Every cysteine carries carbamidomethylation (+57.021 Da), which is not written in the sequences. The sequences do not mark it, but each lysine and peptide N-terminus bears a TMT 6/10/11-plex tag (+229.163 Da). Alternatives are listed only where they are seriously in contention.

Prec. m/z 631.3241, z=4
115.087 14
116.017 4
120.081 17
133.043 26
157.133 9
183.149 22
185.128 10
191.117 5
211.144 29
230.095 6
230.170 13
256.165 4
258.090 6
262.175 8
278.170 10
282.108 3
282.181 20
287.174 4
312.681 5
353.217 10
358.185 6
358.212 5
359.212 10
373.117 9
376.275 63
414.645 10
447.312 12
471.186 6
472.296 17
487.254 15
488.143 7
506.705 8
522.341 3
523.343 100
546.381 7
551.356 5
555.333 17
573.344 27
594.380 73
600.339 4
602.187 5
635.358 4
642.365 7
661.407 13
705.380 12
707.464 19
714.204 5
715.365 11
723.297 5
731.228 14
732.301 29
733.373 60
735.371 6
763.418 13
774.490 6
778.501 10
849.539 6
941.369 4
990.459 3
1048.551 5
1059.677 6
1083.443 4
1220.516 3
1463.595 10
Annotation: 376.275 = y1 +K, 523.343 = y2 +F, 262.175 = y2++, 594.380 = y3 +A, 707.464 = y4 +L, 778.501 = y5 +A, 849.539 = y6 +A, 1059.677 = y8 +PL, 359.212 = b1 +E, 472.296 = b2 +I, 573.344 = b3 +T, 733.373 = b4 +C, 990.459 = b6 +PC, 1220.516 = b8 +DD, 1463.595 = b10 +NE, 555.333 = b3-H2O, 715.365 = b4-H2O, 705.380 = a4, 157.133 = internal LA-CO, 183.149 = internal PL-CO, 185.128 = internal LA, 211.144 = internal PL, 230.095 = internal CP-CO, 256.165 = internal LAA, 258.090 = internal CP, 282.181 = internal PLA, 353.217 = internal PLAA, 373.117 = internal PCD, 488.143 = internal PCDD, 602.187 = internal PCDDN, 731.228 = internal PCDDNE, 120.081 = F immonium, 133.043 = C(cam) immonium, 230.170 = intact tag
Candidate peptides:
- EITCPCDDNEPLAALAFK	0.99
Calculated mass: 2521.2598 Da | Explained intensity: 75% | Cleavages seen: 13 of 17 | Precursor neutral mass: 2521.267 Da | Order not fixed by the main ion series: P5-C6, N9-E10, P11-L12

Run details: Biological source: Oceanidesulfovibrio marinus. The sample: run type: fraction series; strain: CS1; material: cells. The protease used was trypsin. Instrument = Q Exactive Plus; fragmentation = HCD.